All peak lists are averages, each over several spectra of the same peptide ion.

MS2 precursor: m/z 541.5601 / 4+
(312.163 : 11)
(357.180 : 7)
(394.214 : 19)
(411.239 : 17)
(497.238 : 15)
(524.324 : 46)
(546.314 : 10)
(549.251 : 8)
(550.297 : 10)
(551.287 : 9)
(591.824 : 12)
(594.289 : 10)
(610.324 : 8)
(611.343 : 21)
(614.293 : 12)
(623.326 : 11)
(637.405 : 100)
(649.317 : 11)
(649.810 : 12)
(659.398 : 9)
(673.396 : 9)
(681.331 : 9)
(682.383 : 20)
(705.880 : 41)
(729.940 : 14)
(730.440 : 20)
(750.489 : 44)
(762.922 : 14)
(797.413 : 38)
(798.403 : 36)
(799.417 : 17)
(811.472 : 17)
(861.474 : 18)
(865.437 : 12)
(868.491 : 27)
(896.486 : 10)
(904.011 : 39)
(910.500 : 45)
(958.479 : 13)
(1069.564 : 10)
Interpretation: WAVANYLRPGDAVILLHVR - 99%
Chemical formula: C101H159N29O24
Share of listed intensity explained: 46%
Order not shown by the fragments: W1-V3, R8-V13, H17-R19
Assigned peaks: 637.405 -> y5 | 524.324 -> y4 | 750.489 -> y6 | 904.011 -> y16^2 | 868.491 -> y15^2 | 730.440 -> y13^2+i | 394.214 -> y3-NH3 | 411.239 -> y3 | 811.472 -> y14^2 | 729.940 -> y13^2 | 649.810 -> b12-NH3^2+i | 649.317 -> b12-NH3^2 | 673.396 -> y12^2

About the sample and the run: Species: Zea mays. The technique used to fragment the peptides was CID.